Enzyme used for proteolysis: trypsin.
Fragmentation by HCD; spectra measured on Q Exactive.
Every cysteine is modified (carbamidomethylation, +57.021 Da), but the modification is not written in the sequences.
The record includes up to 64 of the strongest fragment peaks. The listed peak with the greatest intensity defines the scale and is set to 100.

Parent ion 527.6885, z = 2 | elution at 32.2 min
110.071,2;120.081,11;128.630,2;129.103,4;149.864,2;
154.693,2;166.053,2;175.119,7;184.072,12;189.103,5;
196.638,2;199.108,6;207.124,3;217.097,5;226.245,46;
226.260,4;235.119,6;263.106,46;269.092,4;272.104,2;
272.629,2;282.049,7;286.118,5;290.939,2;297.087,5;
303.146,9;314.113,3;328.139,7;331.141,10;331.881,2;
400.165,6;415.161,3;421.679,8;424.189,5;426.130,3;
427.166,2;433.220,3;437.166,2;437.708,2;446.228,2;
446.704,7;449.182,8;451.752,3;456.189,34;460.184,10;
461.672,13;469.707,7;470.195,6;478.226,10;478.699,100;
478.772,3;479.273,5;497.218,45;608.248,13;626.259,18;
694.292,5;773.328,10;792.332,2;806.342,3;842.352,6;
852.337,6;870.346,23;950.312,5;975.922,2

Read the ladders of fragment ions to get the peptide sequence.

Precursor: m/z 527.6885; charge: 2+; neutral mass: 1053.362 Da.

y ions, from the C-terminus, starting at water plus a proton (19.018):
y1 166.053: +147.035 = M(+15.99)
y2 263.106: +97.053 = P
y3 400.165: +137.059 = H
y4 497.218: +97.053 = P
y5 626.259: +129.041 = E
y6 773.328: +147.069 = F
The last y ion falls 281.04 short of MH+, which corresponds to unidentified residues

Partial sequence: (281.04 Da)FEPHPM(ox).

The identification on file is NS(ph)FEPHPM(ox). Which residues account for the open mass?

Gap 281.04 -> NS(ph) (281.041)
Calculated mass 1053.363 Da; observed 1053.362 Da.

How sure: confident
Labelled peaks:
ion	m/z
H immonium	110.071
F immonium	120.081
y_1	166.053
b_2-H3PO4	184.072
y_2-CH4SO	199.108
int. PH-CO	207.124
int. PH	235.119
y_2	263.106
b_2	282.049
b_3-H3PO4	331.141
y_3	400.165
y_7-H3PO4 2+	421.679
y_4-CH4SO	433.220
b_4-H3PO4	460.184
prec-H3PO4 2+	478.699
y_4	497.218
y_5-H2O	608.248
y_5	626.259
b_6-H3PO4	694.292
y_6	773.328
y_7-H3PO4	842.352